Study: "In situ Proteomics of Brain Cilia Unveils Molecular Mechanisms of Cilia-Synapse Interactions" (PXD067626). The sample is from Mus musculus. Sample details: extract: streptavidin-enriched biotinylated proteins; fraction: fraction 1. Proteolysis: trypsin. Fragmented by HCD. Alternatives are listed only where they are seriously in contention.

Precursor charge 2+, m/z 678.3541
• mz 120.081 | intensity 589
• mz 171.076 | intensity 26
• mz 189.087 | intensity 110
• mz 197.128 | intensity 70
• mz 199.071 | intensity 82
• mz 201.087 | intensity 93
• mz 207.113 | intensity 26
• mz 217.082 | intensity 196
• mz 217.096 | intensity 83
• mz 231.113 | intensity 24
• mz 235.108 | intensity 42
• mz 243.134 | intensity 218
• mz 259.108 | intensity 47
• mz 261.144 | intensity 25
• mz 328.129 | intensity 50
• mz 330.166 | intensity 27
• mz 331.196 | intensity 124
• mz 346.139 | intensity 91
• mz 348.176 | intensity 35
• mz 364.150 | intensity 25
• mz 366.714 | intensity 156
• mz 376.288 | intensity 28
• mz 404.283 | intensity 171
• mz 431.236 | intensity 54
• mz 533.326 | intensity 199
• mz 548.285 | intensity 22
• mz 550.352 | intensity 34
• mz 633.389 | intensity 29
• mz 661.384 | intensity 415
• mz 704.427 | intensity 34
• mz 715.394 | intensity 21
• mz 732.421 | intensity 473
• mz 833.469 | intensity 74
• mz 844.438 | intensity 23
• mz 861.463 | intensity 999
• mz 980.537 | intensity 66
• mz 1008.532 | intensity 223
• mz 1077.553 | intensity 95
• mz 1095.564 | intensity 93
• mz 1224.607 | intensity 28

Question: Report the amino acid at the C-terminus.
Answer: That is leucine or isoleucine (L/I).

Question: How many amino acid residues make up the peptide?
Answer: 9 residues in total.

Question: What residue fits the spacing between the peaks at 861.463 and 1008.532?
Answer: Spacing 147.069 -> phenylalanine (F), residue mass 147.068.

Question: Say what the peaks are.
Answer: 261.144 [y2 +EL] | 348.176 [y3 +S] | 404.283 [b1 +[TMTpro]-V] | 533.326 [b2 +E] | 661.384 [b3 +Q] | 732.421 [b4 +A] | 861.463 [b5 +E] | 1008.532 [b6 +F] | 1095.564 [b7 +S] | 1224.607 [b8 +E] | 243.134 [y2-H2O] | 330.166 [y3-H2O] | 715.394 [b4-NH3] | 844.438 [b5-NH3] | 1077.553 [b7-H2O] | 376.288 [a1] | 633.389 [a3] | 704.427 [a4] | 833.469 [a5] | 980.537 [a6] | 189.087 [internal SE-CO] | 199.071 [internal SE-H2O] | 201.087 [internal AE] | 207.113 [internal FS-CO] | 217.082 [internal SE] | 217.096 [internal FS-H2O] | 235.108 [internal FS] | 346.139 [internal EFS-H2O] | 364.150 [internal EFS] | 120.081 [imm. F]

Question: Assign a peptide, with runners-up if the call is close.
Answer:
1. [TMTpro]-VEQAEFSEL: very strong

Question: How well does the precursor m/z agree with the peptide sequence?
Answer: The expected m/z is 678.3543, making the error -0.3 ppm.

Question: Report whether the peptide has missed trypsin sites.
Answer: There are none.